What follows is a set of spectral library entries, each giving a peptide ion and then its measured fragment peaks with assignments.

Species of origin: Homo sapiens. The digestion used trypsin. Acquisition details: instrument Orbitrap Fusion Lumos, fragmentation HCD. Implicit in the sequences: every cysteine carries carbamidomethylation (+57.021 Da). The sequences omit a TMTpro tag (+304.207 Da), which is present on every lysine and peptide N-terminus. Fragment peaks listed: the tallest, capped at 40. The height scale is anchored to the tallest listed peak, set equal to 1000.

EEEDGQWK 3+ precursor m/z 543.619
136.071, 97
159.092, 520 (immonium W)
170.060, 65
172.072, 53
173.056, 46 (internal DG)
178.407, 102
186.087, 58 (internal GQ)
227.066, 40
230.170, 56
241.082, 38
270.124, 73
283.104, 55
298.119, 37
305.215, 106 (whole tag)
310.690, 277 (y2-NH3++)
319.204, 33 (y2++)
374.228, 47
388.288, 40
434.258, 246 (b1+)
450.318, 51
451.321, 1000 (y1+)
506.326, 30
535.306, 44 (a2+)
545.290, 32 (b2-H2O+)
558.252, 33
563.300, 374 (b2+)
631.410, 33
637.400, 594 (y2+)
664.348, 62 (a3+)
674.332, 53 (b3-H2O+)
692.343, 324 (b3+)
748.432, 52 (y3-NH3+)
789.359, 38 (b4-H2O+)
807.369, 343 (b4+)
864.391, 194 (b5+)
881.417, 88
921.585, 68
964.454, 116 (a6+)
974.438, 48 (b6-H2O+)
992.449, 283 (b6+)
Certainty: 0.99

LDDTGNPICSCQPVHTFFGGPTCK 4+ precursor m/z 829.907
110.071, 57 (immonium H)
178.406, 802
178.413, 267
183.149, 203
230.170, 62
305.214, 66 (whole tag)
323.225, 64
371.174, 53 (internal PIC)
394.709, 54
405.229, 139 (y4++)
418.298, 85 (b1+)
451.320, 371 (y1+)
451.730, 48
509.262, 70
533.325, 84 (b2+)
557.290, 46
611.350, 248 (y2+)
648.352, 159 (b3+)
712.398, 106 (y3+)
728.372, 60 (y10++)
749.401, 82 (b4+)
806.421, 273 (b5+)
809.451, 108 (y4+)
815.530, 108
826.432, 92 (y12++)
845.542, 66
866.472, 89 (y5+)
875.445, 49
892.469, 105 (a6+)
903.441, 53 (b6-NH3+)
920.464, 1000 (b6+)
923.493, 178 (y6+)
1013.993, 80 (y15++)
1070.560, 116 (y7+)
1085.501, 66 (y16-NH3++)
1094.008, 172 (y16++)
1130.599, 57 (b8+)
1217.629, 68 (y8+)
1318.677, 78 (y9+)
1455.736, 66 (y10+)
Certainty: 0.99

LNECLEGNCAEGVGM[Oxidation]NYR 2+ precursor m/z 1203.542
175.119, 40 (y1+)
178.407, 1000
178.413, 68
178.416, 35
230.170, 64
305.214, 73 (whole tag)
390.303, 74 (a1+)
418.298, 211 (b1+)
451.320, 37
452.224, 35 (y3+)
532.341, 113 (b2+)
592.282, 60 (y5-CH4SO+)
633.388, 32 (a3+)
661.384, 99 (b3+)
748.373, 142 (y7-CH4SO+)
793.419, 50 (a4+)
812.370, 65 (y7+)
821.414, 117 (b4+)
877.414, 38 (y8-CH4SO+)
934.497, 73 (b5+)
948.449, 31 (y9-CH4SO+)
1063.540, 127 (b6+)
1108.480, 39 (y10-CH4SO+)
1136.025, 116
1162.537, 59
1163.032, 134
1171.543, 835 (precursor-CH4SO++)
1234.602, 38 (b8+)
1279.546, 160 (y12-CH4SO+)
1343.544, 58 (y12+)
1408.589, 90 (y13-CH4SO+)
1465.671, 40 (b10+)
1521.671, 51 (y14-CH4SO+)
1594.712, 50 (b11+)
1651.735, 40 (b12+)
1681.703, 76 (y15-CH4SO+)
1750.811, 35 (b13+)
1810.746, 42 (y16-CH4SO+)
1821.561, 37
1924.787, 74 (y17-CH4SO+)
Certainty: 0.99

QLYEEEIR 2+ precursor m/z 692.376
136.076, 110 (immonium Y)
158.092, 65 (y1-NH3+)
175.119, 294 (y1+)
178.409, 573
230.170, 95
263.106, 109
271.176, 68 (y2-NH3+)
288.203, 507 (y2+)
337.174, 79
394.688, 399
417.246, 100 (y3+)
433.273, 200 (b1+)
473.730, 71
474.232, 146
488.229, 129
546.288, 107 (y4+)
546.358, 139 (b2+)
709.420, 79 (b3+)
788.368, 60
838.463, 82 (b4+)
839.397, 71
839.466, 127
916.448, 66
952.481, 146
967.505, 101 (b5+)
968.509, 162
1096.548, 130 (b6+)
1097.550, 321
1155.581, 116
1206.584, 113
1209.595, 59
1210.603, 87
1211.600, 93
1212.603, 104
1222.612, 280
1223.610, 871
1224.609, 946
1227.620, 668
1228.623, 767
1229.627, 1000
Certainty: 0.99

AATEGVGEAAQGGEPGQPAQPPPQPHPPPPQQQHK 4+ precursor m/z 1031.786
172.108, 83
178.409, 274
283.140, 282 (internal PGQ)
297.155, 114 (internal QPA)
417.238, 83
420.224, 73 (internal QPPP)
451.320, 76 (y1+)
510.270, 68
545.789, 77
579.288, 120 (internal PPQQQ)
588.379, 69 (y2+)
654.335, 132 (internal PPPQPH)
672.036, 84 (y15+++)
672.371, 127 (y9-NH3++)
677.379, 102 (b4+)
680.887, 187 (y9++)
734.401, 139 (b5+)
771.086, 74
833.469, 273 (b6+)
865.131, 78
890.490, 64 (b7+)
910.498, 71 (y13++)
959.024, 120 (y14++)
959.525, 206 (y14++ iso1)
1007.550, 622 (y15++)
1008.051, 1000 (y15++ iso1)
1019.533, 180 (b8+)
1063.070, 84 (y16-NH3++)
1063.570, 124 (y16-NH3++ iso1)
1090.569, 186 (b9+)
1155.624, 250 (y18++)
1156.126, 403 (y18++ iso1)
1161.606, 179 (b10+)
1166.659, 78 (y7+)
1263.711, 82 (y8+)
1289.667, 137 (b11+)
1296.690, 75 (y21++)
1297.192, 237
1360.765, 328 (y9+)
1532.750, 325 (b14+)
Certainty: 0.99